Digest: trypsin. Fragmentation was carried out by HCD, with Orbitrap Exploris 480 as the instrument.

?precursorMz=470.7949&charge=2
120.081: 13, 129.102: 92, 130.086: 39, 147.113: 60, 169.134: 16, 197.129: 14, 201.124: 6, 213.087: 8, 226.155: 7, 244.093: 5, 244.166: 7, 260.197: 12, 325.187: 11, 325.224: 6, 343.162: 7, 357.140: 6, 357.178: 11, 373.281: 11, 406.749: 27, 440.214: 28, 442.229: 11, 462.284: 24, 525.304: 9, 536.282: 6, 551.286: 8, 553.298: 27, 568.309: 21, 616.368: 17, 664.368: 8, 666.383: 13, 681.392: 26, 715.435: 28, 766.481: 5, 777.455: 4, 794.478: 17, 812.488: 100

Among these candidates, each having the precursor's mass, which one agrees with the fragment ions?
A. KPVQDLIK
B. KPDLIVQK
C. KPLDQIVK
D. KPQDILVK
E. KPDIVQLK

A fits best. b and y ions matched in the spectrum: 12 for A, 7 for B, 7 for C, 6 for D and 9 for E.

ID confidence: 99%
Fragment assignments: 129.102 = y1-H2O; 130.086 = y1-NH3; 147.113 = y1; 169.134 = int PV-CO; 197.129 = int PV; 226.155 = b2; 244.093 = int QD; 260.197 = y2; 325.187 = int PVQ; 325.224 = b3; 343.162 = int VQD; 357.178 = int QDL; 373.281 = y3; 406.749 = y7^2+; 440.214 = int PVQD; 462.284 = p-NH3^2+; 551.286 = b5-NH3; 553.298 = int PVQDL; 568.309 = b5; 616.368 = y5; 664.368 = b6-NH3; 666.383 = int PVQDLI; 681.392 = b6; 715.435 = y6; 766.481 = a7; 777.455 = b7-NH3; 794.478 = b7; 812.488 = y7